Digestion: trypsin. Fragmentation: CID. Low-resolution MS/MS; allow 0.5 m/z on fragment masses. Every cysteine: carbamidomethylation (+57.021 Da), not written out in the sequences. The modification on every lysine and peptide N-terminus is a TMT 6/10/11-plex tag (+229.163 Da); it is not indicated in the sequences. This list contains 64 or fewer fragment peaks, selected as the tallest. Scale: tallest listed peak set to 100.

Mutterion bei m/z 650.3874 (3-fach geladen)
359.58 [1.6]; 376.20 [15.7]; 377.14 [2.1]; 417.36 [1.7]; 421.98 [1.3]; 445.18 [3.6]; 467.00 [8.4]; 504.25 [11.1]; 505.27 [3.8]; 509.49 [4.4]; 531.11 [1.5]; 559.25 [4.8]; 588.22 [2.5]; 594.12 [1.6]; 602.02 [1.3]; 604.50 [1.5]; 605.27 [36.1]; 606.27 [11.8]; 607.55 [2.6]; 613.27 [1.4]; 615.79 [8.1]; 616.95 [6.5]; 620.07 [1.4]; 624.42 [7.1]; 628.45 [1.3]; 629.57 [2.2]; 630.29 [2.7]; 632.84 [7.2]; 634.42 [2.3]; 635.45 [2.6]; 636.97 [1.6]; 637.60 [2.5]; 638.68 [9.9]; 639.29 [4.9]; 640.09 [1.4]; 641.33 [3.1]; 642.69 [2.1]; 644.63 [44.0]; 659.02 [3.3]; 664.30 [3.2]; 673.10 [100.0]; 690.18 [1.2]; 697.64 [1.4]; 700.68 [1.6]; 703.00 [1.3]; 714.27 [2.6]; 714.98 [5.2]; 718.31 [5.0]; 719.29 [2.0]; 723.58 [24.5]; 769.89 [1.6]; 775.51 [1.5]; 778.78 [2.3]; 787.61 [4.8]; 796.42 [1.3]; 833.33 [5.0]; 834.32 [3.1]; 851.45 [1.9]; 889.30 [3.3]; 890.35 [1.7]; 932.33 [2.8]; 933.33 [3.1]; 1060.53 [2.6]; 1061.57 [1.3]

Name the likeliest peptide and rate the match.
VYLLDVQGNITQK 0.99

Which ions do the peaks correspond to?
376.20 [y1], 504.25 [y2], 445.18 [y6++], 833.33 [b5], 467.00 [b6++], 1060.53 [b7], 723.58 [b11++], 714.27 [b11-H2O++], 605.27 [y3 or b3], 673.10 [y10++ or b10++], 644.63 [prec-H2O+++], 377.14 [y1 iso1], 505.27 [y2 iso1], 834.32 [b5 iso1], 1061.57 [b7 iso1]